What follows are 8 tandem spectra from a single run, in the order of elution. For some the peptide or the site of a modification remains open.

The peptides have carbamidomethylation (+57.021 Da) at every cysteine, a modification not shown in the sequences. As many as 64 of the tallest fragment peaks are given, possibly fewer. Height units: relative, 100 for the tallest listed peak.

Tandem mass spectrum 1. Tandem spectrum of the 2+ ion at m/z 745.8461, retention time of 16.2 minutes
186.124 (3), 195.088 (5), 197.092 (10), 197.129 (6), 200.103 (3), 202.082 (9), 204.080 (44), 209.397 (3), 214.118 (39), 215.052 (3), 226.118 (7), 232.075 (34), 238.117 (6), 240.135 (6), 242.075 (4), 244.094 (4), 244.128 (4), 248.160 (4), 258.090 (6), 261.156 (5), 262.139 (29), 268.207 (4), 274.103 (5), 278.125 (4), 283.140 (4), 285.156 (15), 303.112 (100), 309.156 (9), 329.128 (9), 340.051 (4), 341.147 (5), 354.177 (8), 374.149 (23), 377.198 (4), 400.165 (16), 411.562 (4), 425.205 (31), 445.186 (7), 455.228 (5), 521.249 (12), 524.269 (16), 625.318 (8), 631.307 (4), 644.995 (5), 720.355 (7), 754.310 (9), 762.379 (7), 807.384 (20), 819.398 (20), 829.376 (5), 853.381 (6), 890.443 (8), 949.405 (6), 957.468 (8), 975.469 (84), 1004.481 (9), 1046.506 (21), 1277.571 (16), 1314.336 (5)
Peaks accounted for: 248.160 = y2; 377.198 = y3; 521.249 = y5; 720.355 = y7; 807.384 = y8; 975.469 = y10; 1046.506 = y11; 232.075 = b2; 303.112 = b3; 374.149 = b4; 445.186 = b5; 631.307 = y6-H2O; 957.468 = y10-H2O; 204.080 = a2; 200.103 = int AQ; 240.135 = int AAP; 274.103 = int SGE; 285.156 = int AAAA; 455.228 = int PASAQ
Top hit: CAAAAAPASAQSGETK
Chance of being right: 0.95
Monoisotopic mass: 1489.6831 Da; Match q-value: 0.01
Likely interfering peptide: VNSGENAGHTVYDK/2 at m/z 745.85, with 214.118 = b2; 262.139 = y2; 425.205 = y3; 524.269 = y4; 625.318 = y5; 762.379 = y6; 819.398 = y7; 1004.481 = y9; 1277.571 = y12

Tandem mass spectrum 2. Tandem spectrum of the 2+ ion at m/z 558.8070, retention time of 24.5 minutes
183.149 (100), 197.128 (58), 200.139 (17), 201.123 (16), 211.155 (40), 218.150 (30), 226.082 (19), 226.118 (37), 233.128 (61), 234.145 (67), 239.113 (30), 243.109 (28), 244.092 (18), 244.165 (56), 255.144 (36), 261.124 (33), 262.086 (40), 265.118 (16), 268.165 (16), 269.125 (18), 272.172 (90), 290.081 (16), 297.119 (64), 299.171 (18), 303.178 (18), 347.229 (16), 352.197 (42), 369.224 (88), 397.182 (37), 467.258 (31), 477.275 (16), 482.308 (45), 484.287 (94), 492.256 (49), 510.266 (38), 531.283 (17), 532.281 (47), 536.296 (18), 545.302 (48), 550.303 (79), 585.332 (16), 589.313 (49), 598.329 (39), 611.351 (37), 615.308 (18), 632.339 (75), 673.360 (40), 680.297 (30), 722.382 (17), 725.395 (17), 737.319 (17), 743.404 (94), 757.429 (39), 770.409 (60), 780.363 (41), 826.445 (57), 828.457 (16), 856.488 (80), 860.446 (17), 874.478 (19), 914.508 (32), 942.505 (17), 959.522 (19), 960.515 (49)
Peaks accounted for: 234.145 = y2; 347.229 = y3; 585.332 = y5; 743.404 = y7; 856.488 = y8; 477.275 = y9^2; 261.124 = b2; 532.281 = b5; 725.395 = y7-H2O; 233.128 = a2; 268.165 = int PLG; 352.197 = int HTI; 397.182 = int GTHT
Top hit: YPLGTHTISK
Chance of being right: 0.85
Monoisotopic mass: 1115.5975 Da; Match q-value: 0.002

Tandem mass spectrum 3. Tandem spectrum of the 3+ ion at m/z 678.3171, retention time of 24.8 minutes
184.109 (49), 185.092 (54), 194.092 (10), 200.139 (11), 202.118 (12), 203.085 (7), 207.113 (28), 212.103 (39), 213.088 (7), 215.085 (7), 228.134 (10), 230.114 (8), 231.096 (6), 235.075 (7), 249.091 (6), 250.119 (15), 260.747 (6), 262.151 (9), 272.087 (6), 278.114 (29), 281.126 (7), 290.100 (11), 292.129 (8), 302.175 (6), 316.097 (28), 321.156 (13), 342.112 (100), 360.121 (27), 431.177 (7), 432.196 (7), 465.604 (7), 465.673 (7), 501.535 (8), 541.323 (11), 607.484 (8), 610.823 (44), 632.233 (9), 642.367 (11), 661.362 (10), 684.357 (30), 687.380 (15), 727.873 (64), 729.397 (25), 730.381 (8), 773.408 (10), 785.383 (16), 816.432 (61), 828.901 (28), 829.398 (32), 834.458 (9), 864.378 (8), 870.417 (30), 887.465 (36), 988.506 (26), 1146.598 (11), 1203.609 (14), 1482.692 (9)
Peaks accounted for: 610.823 = y12^2; 684.357 = y13^2; 727.873 = y14^2; 785.383 = y15^2; 828.901 = y16^2; 230.114 = b2; 541.323 = y4-NH3; 642.367 = y5-NH3; 729.397 = y6-NH3; 816.432 = y7-NH3; 887.465 = y8-NH3; 1146.598 = y11-NH3; 1203.609 = y12-NH3; 212.103 = b2-H2O; 213.088 = b2-NH3; 360.121 = b3-NH3; 202.118 = a2; 200.139 = int NL-CO; 228.134 = int NL; 235.075 = int M[+15.9949]S; 249.091 = int TM[+15.9949]; 272.087 = int SDS-H2O; 290.100 = int SDS; 292.129 = int SFG; 829.398 = y16^2 isotope
Top hit: QTM[+15.9949]SDSFGGTTASSTNLRR
Chance of being right: 0.90
Monoisotopic mass: 2031.9280 Da; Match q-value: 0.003

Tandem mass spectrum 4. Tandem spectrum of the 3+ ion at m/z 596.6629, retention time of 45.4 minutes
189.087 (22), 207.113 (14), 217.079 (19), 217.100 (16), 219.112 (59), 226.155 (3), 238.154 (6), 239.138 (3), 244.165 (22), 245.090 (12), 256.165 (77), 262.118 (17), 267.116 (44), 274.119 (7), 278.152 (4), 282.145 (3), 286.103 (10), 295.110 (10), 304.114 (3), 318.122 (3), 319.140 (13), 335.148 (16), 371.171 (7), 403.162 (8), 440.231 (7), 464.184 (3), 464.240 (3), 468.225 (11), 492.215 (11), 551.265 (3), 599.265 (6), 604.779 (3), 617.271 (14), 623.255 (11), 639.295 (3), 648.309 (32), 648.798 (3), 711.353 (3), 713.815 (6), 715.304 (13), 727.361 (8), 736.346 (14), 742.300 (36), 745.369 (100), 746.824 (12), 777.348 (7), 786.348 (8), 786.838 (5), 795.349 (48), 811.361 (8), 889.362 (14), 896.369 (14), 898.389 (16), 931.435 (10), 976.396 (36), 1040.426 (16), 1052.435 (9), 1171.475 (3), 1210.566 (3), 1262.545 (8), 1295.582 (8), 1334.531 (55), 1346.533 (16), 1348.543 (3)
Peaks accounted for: no ion series assigned
Top hit: unknown

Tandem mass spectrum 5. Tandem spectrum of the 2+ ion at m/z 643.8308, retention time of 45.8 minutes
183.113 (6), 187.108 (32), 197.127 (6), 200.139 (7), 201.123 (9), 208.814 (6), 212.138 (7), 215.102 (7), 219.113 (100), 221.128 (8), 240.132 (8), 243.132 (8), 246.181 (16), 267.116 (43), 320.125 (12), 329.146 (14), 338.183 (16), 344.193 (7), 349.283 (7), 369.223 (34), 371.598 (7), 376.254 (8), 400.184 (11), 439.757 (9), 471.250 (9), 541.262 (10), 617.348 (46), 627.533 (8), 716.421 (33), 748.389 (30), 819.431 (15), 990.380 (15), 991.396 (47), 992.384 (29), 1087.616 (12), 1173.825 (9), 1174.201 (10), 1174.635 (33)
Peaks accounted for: no ion series assigned
Top hit: unassigned

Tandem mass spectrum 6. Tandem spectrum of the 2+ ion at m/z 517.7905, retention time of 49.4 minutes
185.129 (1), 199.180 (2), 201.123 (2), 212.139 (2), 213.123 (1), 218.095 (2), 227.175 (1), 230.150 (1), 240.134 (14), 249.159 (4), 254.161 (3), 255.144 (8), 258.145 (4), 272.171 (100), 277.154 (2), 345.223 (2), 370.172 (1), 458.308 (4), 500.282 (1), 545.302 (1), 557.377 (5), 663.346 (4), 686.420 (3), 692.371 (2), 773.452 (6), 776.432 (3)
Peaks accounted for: 345.223 = y3; 458.308 = y4; 557.377 = y5; 686.420 = y6; 773.452 = y7
Top hit: GGFSEVLAVR
Chance of being right: 0.90
Monoisotopic mass: 1033.5556 Da; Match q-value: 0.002
Likely interfering peptide: GSILYLDPR/2 at m/z 517.29, with 258.145 = b3; 272.171 = y2; 500.282 = y4; 663.346 = y5; 776.432 = y6

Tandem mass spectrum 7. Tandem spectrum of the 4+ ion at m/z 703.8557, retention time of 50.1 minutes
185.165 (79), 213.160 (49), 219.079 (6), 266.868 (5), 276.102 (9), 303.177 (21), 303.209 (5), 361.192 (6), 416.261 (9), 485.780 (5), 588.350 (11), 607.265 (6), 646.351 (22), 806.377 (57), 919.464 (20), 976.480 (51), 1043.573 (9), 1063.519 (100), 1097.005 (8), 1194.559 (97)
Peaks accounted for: no ion series assigned
Top hit: unidentified

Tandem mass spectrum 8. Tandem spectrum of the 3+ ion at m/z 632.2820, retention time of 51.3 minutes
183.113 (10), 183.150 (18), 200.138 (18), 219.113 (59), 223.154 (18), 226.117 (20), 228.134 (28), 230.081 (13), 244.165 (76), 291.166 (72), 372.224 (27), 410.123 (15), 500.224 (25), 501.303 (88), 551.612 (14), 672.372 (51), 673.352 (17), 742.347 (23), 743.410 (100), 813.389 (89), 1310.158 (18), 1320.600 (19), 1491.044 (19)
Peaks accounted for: no ion series assigned
Top hit: none found
Seems to contain ions of: FNHTIEALNLAGNPIGSK/3 at m/z 632.67, with 291.166 = y3; 500.224 = b4; 501.303 = y5; 672.372 = y7; 742.347 = b6; 743.410 = y8; 813.389 = b7

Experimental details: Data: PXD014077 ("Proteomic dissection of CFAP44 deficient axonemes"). The biological material was derived from Leishmania mexicana MHOM/GT/2001/U1103. Recorded for this sample: strain: MHOM/GT/2001/U1103 Cas9 T7; material: flagellar skeletons (axonemes) of promastigotes; genotype: parental (Cas9 T7); extract: detergent- and salt-insoluble flagellar skeleton fraction. The digestion used trypsin. Acquisition: HCD on Q Exactive.